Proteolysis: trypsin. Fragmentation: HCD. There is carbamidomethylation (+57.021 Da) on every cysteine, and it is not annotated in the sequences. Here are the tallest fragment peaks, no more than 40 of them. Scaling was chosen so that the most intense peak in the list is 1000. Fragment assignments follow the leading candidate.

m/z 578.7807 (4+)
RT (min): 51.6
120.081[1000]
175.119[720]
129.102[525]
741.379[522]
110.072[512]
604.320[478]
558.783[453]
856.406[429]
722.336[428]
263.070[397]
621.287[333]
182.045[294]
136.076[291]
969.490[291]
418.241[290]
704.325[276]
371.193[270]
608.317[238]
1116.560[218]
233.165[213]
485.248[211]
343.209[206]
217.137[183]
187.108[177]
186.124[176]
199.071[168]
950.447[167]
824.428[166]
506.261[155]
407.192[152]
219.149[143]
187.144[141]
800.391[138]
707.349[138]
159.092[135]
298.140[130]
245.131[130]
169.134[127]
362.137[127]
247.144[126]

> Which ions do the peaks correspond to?
y1: 175.119
y3: 418.241
y4: 604.320
y5: 741.379
y5++: 371.193
y6: 856.406
y7: 969.490
y7++: 485.248
y8: 1116.560
y8++: 558.783
y9++: 608.317
b3: 407.192
b4: 506.261
b5: 621.287
b6: 722.336
b8: 950.447
b6-H2O: 704.325
internal VF-CO: 219.149
internal VF: 247.144
internal DM[Oxidation]: 263.070
internal DM[Oxidation]V: 362.137
immonium H: 110.072
immonium F: 120.081
immonium Y: 136.076
immonium W: 159.092

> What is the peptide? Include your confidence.
KYDVDTLDM[Oxidation]VFLDHWKDR
Confidence: 99%

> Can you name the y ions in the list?
y1, y3, y4, y5, y6, y7, y8 and y9.

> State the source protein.
Catechol O-methyltransferase (COMT, P21964, Homo sapiens), residues 179 to 196.